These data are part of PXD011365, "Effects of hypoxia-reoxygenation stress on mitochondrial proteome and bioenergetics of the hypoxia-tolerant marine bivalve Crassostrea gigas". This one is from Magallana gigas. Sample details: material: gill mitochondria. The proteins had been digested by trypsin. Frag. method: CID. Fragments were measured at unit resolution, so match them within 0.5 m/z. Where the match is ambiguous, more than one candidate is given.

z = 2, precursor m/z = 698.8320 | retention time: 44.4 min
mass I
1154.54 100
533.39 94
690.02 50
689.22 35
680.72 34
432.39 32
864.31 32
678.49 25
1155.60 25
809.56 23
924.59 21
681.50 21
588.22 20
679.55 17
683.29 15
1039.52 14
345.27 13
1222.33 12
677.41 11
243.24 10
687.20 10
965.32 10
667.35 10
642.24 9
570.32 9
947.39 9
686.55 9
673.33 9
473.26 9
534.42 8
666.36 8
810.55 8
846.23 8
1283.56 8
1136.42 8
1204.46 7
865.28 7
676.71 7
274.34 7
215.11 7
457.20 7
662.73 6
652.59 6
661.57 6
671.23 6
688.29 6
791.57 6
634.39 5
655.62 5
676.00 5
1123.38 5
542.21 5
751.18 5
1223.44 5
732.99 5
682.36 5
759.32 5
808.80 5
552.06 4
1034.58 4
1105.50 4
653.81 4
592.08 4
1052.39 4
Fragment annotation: 274.34: y2+ +VR | 345.27: y3+ +A | 432.39: y4+ +S | 533.39: y5+ +T | 809.56: y7+ +LY | 924.59: y8+ +D | 1039.52: y9+ +D | 1154.54: y10+ +D | 1283.56: y11+ +E | 642.24: y11++ | 243.24: b2+ +IE | 473.26: b4+ +DD | 588.22: b5+ +D | 864.31: b7+ +LY | 965.32: b8+ +T | 1052.39: b9+ +S | 1123.38: b10+ +A | 1222.33: b11+ +V | 678.49: y6-H2O+ | 791.57: y7-H2O+ | 1136.42: y10-H2O+ | 570.32: b5-H2O+ | 683.29: b6-H2O+ | 846.23: b7-H2O+ | 947.39: b8-H2O+ | 1034.58: b9-H2O+ | 1105.50: b10-H2O+ | 1204.46: b11-H2O+ | 215.11: a2+ | 673.33: a6+ | 690.02: parent-H2O++ | 534.42: y5+ iso1 | 810.55: y7+ iso1 | 865.28: b7+ iso1 | 1155.60: y10+ iso1 | 1223.44: b11+ iso1
Hits: {"IEDDDLYTSAVR": "99%"}
Modifications: none | Molecular formula: C59H93N15O24 | Theoretical neutral mass: 1395.6518 Da | Matched intensity: 71% | Cleavages seen: 10 of 11 | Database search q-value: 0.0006 | Neutral mass: 1395.649 Da | Order not shown by the fragments: L6-Y7